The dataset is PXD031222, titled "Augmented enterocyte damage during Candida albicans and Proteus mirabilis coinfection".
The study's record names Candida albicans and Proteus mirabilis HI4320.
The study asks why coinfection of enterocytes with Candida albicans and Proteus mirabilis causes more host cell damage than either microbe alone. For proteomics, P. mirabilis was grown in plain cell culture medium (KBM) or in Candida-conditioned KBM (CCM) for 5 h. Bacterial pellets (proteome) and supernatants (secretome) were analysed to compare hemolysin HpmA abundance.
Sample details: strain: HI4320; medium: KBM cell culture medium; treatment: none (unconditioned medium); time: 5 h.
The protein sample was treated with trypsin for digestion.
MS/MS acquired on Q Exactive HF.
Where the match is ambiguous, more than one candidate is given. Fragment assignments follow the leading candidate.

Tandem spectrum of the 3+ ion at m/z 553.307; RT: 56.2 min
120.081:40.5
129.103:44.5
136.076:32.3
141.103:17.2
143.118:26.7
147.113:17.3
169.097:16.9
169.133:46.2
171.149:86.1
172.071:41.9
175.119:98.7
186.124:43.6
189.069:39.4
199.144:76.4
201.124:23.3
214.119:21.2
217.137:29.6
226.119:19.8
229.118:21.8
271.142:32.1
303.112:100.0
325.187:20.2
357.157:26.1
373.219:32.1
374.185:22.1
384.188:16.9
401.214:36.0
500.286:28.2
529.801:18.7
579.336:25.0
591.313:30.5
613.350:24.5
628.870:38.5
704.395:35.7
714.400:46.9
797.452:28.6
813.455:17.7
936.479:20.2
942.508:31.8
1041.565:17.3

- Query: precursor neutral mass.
  M = (m/z − 1.00728) × 3 = 1656.899 Da.

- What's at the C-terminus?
  Arginine, R.

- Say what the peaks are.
  175.119: y1 +R
373.219: y3 +PT
529.801: y9^2
579.336: y10^2 +V
628.870: y11^2 +V
189.069: b2 +MG
303.112: b3 +N
813.455: y7-17
942.508: y8-17
1041.565: y9-17
271.142: internal GNV

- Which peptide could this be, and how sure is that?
  MGNVVVVEVTTRPTR
Confidence in the match: near certain

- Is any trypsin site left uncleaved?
  No.